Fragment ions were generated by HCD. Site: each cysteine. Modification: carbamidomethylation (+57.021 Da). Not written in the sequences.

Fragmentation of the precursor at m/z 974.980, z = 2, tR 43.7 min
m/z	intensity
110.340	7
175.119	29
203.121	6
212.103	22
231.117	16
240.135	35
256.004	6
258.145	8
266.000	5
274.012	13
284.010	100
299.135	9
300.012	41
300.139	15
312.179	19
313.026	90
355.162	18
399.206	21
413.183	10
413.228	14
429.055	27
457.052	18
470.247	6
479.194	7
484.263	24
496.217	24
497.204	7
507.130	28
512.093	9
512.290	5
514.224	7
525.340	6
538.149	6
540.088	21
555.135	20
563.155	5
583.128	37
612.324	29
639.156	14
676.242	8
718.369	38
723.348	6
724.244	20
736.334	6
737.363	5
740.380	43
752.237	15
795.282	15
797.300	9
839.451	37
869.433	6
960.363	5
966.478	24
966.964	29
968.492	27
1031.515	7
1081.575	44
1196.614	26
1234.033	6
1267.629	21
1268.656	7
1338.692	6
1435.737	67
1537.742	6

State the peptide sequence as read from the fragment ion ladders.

Taking the precursor at m/z 974.980 with its charge of 2+, we get a neutral mass of 1947.945 Da.

In the y series, reading runs from the C-terminus and begins at water plus a proton (19.018):
y1 175.119: +156.101 = R
y2 312.179: +137.060 = H
y3 413.228: +101.049 = T
y4 484.263: +71.035 = A
y5 612.324: +128.061 = Q
y6 740.380: +128.056 = Q
y7 839.451: +99.071 = V
y8 968.492: +129.041 = E
y9 1081.575: +113.083 = L/I
y10 1196.614: +115.039 = D
y12 1338.692: +142.078 = a mass that would fit A + A
y13 1435.737: +97.045 = P
Subtracting the last y ion from MH+: 513.22 = unidentified residues

b series, read from the N-terminus, starting from a proton (1.007):
b2 212.103: +211.096 = perhaps N + P (order unknown)
b3 299.135: +87.032 = S
b4 413.183: +114.048 = N
b5 514.224: +101.041 = T

Putting the steps together: (211.096 Da)SNTP(142.078 Da)DLEVQQATHR. This is not a full sequence. Leu and Ile weigh the same, so both are written L.

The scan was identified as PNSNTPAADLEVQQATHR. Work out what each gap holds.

211.096 Da is PN, whose residues add up to 211.096.
142.078 Da is AA, whose residues add up to 142.074.
The peptide's calculated mass is 1947.940 Da.

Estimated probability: 0.99
Labelled peaks: 175.119 (y1) | 312.179 (y2) | 413.228 (y3) | 484.263 (y4) | 612.324 (y5) | 740.380 (y6) | 839.451 (y7) | 968.492 (y8) | 1081.575 (y9) | 1196.614 (y10) | 1267.629 (y11) | 1338.692 (y12) | 1435.737 (y13) | 718.369 (y13^2) | 869.433 (y16^2) | 212.103 (b2) | 299.135 (b3) | 413.183 (b4) | 514.224 (b5) | 723.348 (y6-NH3) | 496.217 (b5-H2O) | 497.204 (b5-NH3) | 736.334 (b8-NH3) | 966.478 (precursor-NH3^2) | 240.135 (internal PAA) | 355.162 (internal PAAD)